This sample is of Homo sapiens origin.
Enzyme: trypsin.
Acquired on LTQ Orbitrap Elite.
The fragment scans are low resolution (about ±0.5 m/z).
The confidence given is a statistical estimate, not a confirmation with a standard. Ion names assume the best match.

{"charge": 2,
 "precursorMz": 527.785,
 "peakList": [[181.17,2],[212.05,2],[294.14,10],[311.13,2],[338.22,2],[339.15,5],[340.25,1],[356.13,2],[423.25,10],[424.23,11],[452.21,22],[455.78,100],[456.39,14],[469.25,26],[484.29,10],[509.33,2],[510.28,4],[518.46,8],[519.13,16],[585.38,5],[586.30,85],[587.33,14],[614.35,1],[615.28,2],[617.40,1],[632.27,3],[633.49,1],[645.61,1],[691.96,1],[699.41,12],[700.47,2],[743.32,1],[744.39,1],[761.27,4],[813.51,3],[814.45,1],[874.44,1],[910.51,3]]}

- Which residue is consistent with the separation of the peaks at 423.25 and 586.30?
  The residue matching the gap of 163.05 is tyrosine (Y), residue mass 163.06.

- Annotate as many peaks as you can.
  [(181.17, "y1"), (294.14, "y2"), (423.25, "y3"), (586.30, "y4"), (699.41, "y5"), (813.51, "y6"), (910.51, "y7"), (455.78, "y7(2+)"), (484.29, "y8(2+)"), (356.13, "b4"), (469.25, "b5"), (632.27, "b6"), (761.27, "b7"), (874.44, "b8"), (338.22, "b4-H2O"), (339.15, "b4-NH3"), (452.21, "b5-NH3"), (615.28, "b6-NH3"), (743.32, "b7-H2O"), (587.33, "y4 iso1"), (700.47, "y5 iso1"), (814.45, "y6 iso1")]

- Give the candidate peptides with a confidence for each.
  SGPNIYELR(+6.02)
ID confidence: 0.99

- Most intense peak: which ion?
  The peak at m/z 455.78 is y7(2+): the last 7 residues (PNIYELR), charge 2+.

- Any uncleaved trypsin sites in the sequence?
  It has none.

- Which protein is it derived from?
  Protein NipSnap homolog 2 (NIPSNAP2, O75323), residues 182 to 190.